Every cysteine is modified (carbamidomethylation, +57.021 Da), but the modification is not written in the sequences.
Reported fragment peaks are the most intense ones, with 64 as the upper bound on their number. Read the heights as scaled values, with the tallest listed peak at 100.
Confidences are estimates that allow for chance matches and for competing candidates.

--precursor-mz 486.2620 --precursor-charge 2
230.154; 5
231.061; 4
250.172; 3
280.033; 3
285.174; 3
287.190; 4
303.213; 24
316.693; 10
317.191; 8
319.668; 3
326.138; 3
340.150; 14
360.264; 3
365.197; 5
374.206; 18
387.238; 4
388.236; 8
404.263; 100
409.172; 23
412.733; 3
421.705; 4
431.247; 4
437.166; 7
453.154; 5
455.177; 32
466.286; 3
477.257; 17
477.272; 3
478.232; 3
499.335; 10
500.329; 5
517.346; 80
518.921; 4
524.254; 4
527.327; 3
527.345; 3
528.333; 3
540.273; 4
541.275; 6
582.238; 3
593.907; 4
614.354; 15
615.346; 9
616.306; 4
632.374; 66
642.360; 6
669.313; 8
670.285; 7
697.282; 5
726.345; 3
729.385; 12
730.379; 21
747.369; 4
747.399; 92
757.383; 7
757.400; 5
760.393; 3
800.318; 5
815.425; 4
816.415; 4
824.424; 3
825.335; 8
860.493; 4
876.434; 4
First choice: (pyro)-ELDDLTKR
P(correct): 90%
Also possible: none found
Modifications: cyclisation to pyroglutamate on the N-terminus | Chemical formula: C41H70N12O15 | Monoisotopic mass: 970.5084 Da | Precursor mass error: +1.1 ppm | Residues the ladder does not order: K7-R8
Fragment matches: 231.061 -> DD internal | 250.172 -> y4-H2O++ | 303.213 -> y2 | 316.693 -> y5++ | 340.150 -> b3 | 365.197 -> y6-H2O++ | 374.206 -> y6++ | 387.238 -> y3-NH3 | 404.263 -> y3 | 437.166 -> b4-H2O | 455.177 -> b4 | 477.257 -> precursor-H2O++ | 499.335 -> y4-H2O | 500.329 -> y4-NH3 | 517.346 -> y4 | 614.354 -> y5-H2O | 615.346 -> y5-NH3 | 632.374 -> y5 | 669.313 -> b6 | 729.385 -> y6-H2O | 730.379 -> y6-NH3 | 747.399 -> y6 | 860.493 -> y7

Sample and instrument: Derived from Adineta vaga. The sample: material: whole animal soluble protein extract. Protein cleavage by trypsin. The peptides were measured on timsTOF Pro.